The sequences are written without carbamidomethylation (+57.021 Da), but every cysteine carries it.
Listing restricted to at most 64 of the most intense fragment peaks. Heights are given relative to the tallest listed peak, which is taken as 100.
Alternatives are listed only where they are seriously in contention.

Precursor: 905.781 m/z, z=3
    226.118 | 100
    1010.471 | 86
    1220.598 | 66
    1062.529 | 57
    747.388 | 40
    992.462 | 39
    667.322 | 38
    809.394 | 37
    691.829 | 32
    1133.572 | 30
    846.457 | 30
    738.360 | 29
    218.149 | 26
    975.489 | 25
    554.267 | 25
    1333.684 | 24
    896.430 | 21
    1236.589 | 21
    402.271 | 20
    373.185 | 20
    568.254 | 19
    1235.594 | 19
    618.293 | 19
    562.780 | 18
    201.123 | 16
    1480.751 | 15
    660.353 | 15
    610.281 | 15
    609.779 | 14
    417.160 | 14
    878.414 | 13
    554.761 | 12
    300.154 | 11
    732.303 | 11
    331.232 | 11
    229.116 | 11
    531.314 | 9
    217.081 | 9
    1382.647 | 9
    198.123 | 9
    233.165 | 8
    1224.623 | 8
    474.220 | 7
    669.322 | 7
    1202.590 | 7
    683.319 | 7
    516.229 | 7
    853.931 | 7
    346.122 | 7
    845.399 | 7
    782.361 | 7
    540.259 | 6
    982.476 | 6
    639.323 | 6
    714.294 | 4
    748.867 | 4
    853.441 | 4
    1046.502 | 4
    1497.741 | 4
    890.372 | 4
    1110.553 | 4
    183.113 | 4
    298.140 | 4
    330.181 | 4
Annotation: int(PQ) = 226.12, b10 = 1010.47, y12 = 1220.60, y10 = 1062.53, y7 = 747.39, b10-H2O = 992.46, b6 = 667.32, b8 = 809.39, b13(2+) = 691.83, y11 = 1133.57, y8 = 846.46, b7 = 738.36, y2 = 218.15, y9 = 975.49, b11(2+) = 554.27, y13 = 1333.68, b9 = 896.43, b12+i = 1236.59, y4 = 402.27, int(PQF) = 373.19, b5 = 568.25, b12 = 1235.59, b12(2+) = 618.29, a2 = 201.12, y14 = 1480.75, y6 = 660.35, b12-NH3(2+)+i = 610.28, b12-NH3(2+) = 609.78, int(SEEA) = 417.16, b9-H2O = 878.41, b3 = 300.15, y3 = 331.23, b2 = 229.12, y5 = 531.31, int(SE) = 217.08, b13 = 1382.65, int(PQ-CO) = 198.12, y12-H2O = 1202.59, b13-NH3(2+) = 683.32, int(SEE) = 346.12, a5 = 540.26, a10 = 982.48, a6 = 639.32, y16(2+) = 853.44
Top candidate: DIAMHVAASNPQFLSASEVSEEAIAK - secure, 99%
Molecular formula: C117H187N31O41S; Calculated monoisotopic mass: 2714.3221 Da; Bonds covered: 22 of 25; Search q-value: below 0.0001; Taxon: Pseudomonas aeruginosa

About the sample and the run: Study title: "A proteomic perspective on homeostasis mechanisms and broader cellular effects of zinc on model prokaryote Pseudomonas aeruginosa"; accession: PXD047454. Sample species: Pseudomonas aeruginosa PAO1. Conditions of this sample: material: cells; medium: M9 minimal medium; time: 16 h (mid-log phase). Cleaved with trypsin. Data were collected on Q Exactive.